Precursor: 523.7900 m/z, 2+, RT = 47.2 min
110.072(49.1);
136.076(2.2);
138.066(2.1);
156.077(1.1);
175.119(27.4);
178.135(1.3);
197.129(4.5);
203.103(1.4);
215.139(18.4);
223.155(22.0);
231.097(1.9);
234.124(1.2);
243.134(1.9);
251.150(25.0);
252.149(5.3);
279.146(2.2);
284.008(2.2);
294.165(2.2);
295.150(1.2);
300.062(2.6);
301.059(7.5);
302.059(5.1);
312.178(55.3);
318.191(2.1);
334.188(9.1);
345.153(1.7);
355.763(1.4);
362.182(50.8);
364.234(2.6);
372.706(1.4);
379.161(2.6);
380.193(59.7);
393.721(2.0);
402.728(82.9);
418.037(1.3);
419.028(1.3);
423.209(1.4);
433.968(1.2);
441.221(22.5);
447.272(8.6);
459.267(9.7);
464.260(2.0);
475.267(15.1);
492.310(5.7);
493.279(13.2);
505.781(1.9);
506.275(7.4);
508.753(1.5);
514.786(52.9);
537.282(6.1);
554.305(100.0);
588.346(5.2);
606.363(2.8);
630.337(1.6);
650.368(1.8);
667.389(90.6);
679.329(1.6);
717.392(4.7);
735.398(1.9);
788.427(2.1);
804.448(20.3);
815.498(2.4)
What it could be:
- ELHILEHR	99%
Formula: C46H75N15O13; Mass error: -1.4 ppm; Intensity explained: 89%; Bond coverage: 7 of 7; Measured neutral mass: 1045.565 Da; Residues whose order the peaks leave open: none
Marked peaks: 110.072 [H immonium]; 175.119 [y1]; 215.139 [a2]; 223.155 [int. LH-CO]; 243.134 [b2]; 251.150 [int. LH]; 294.165 [y2-H2O]; 295.150 [y2-NH3]; 312.178 [y2]; 362.182 [b3-H2O]; 364.234 [int. LHI]; 380.193 [b3]; 393.721 [y6-H2O++]; 402.728 [y6++]; 423.209 [y3-H2O]; 441.221 [y3]; 459.267 [y7++]; 475.267 [b4-H2O]; 493.279 [b4]; 514.786 [p-H2O++]; 537.282 [y4-NH3]; 554.305 [y4]; 588.346 [b5-H2O]; 606.363 [b5]; 650.368 [y5-NH3]; 667.389 [y5]; 717.392 [b6-H2O]; 735.398 [b6]; 804.448 [y6]

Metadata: Species of origin: Homo sapiens. Proteins were cut into peptides with trypsin. Fragmentation type: HCD.